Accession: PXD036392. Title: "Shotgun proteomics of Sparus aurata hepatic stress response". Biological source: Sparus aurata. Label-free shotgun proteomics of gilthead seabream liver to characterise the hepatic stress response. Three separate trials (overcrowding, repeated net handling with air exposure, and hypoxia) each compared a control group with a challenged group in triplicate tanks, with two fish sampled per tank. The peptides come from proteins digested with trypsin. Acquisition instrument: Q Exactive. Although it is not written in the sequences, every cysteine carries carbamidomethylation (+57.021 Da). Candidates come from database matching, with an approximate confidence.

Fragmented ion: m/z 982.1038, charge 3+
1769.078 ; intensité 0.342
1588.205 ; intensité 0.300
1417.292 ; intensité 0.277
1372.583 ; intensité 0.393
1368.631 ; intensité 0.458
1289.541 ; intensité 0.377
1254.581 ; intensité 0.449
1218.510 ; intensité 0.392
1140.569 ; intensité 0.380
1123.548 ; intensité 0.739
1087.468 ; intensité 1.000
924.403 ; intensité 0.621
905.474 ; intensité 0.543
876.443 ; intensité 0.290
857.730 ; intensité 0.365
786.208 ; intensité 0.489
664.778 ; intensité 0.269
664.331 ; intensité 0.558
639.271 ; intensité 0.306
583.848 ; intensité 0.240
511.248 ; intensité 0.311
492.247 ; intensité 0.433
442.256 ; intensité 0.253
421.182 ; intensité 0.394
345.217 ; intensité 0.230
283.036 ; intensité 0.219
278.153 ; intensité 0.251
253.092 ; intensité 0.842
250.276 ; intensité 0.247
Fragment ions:
b10	1087.468
b2	253.092
y10	1123.548
b9	924.403
y6	664.331
y8	905.474
y12	1368.631
y11	1254.581
y4	492.247
b4-H2O	421.182
b13-H2O	1372.583
b11	1218.510
b12	1289.541
b6	639.271
y2	278.153
Best match: DHSVAEGLDYMATWNMSMLQTADVMK
Chance of being right: 99%
Modified residues: none
Theoretical neutral mass: 2943.2911 Da
Error: -0.5 ppm
Bond coverage: 13 of 25
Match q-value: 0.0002
Protein: Delta(3,5)-Delta(2,4)-dienoyl-CoA isomerase, mitochondrial (ECH1, A0A671US24)
Location: 261-286
Precursor neutral mass: 2943.290 Da
Order not fixed by the main ion series: D1-H2, S3-E6, G7-D9, T13-W14, S17-M18, L19-Q20, T21-A22, D23-V24, M25-K26